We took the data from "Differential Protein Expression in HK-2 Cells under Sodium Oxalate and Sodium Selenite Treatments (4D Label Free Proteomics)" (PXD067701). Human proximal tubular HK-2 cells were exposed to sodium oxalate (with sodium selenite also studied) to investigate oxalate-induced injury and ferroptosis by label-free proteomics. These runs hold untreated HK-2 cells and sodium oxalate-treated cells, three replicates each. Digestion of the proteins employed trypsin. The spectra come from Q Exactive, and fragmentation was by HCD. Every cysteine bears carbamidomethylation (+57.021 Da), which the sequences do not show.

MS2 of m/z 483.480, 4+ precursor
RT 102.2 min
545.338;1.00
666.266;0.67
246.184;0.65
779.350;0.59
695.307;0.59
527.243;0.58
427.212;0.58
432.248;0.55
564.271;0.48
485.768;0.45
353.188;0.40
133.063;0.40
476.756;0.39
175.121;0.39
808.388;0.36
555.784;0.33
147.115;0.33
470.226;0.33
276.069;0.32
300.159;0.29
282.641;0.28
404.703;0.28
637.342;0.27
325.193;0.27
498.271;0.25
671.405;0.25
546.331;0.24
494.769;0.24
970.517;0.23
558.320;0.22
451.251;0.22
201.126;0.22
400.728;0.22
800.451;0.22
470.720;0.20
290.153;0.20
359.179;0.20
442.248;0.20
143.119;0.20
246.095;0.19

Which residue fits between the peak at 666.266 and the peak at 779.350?
The gap amounts to 113.084; the matching residue is leucine or isoleucine (L/I) at residue mass 113.084.

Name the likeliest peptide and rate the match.
  DCFKDIVNMLMHHDR 99%

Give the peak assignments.
b5 (666.266) | b6 (779.350) | y5 (695.307) | y8(2+) (527.243) | y3 (427.212) | y4 (564.271) | y1 (175.121) | y6 (808.388) | y7(2+) (470.226) | b2 (276.069) | y4(2+) (282.641) | y6(2+) (404.703) | y2 (290.153) | int NML (359.179)

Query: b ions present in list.
b2, b5 and b6.